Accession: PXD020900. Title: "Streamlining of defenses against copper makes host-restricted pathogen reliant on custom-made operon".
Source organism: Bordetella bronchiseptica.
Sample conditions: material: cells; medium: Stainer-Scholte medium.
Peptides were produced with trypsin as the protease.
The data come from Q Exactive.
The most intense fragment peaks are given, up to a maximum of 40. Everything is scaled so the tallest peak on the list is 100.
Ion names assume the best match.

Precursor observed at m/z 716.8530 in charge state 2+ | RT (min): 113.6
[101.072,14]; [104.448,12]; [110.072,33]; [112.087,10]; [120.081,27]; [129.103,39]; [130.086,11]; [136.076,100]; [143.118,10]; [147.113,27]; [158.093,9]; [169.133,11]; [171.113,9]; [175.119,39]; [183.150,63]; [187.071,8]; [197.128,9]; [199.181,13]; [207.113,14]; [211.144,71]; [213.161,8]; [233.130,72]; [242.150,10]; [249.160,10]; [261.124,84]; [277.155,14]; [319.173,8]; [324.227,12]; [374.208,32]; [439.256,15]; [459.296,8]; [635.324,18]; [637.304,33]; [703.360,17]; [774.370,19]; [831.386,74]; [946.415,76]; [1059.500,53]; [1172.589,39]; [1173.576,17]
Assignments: {"110.072": "imm H", "112.087": "imm R-NH3", "120.081": "imm F", "136.076": "imm Y", "158.093": "y1-NH3", "175.119": "y1", "183.150": "internal PL-CO", "211.144": "internal PL", "233.130": "a2", "261.124": "b2", "319.173": "y3", "324.227": "internal PLI", "374.208": "b3", "439.256": "internal PLID", "635.324": "y12(2+)", "637.304": "y6", "774.370": "y7", "831.386": "y8", "946.415": "y9", "1059.500": "y10", "1172.589": "y11"}
Call: YPLIDGHGNFGSR [very strong, 99%]
Molecular formula: C64H93N19O19 | Calculated monoisotopic mass: 1431.6895 Da | Error: +1.3 ppm | Bond coverage: 9 of 12 | Protein's organism: Bordetella bronchiseptica | Stretches of unproven order: G8-F10, G11-S12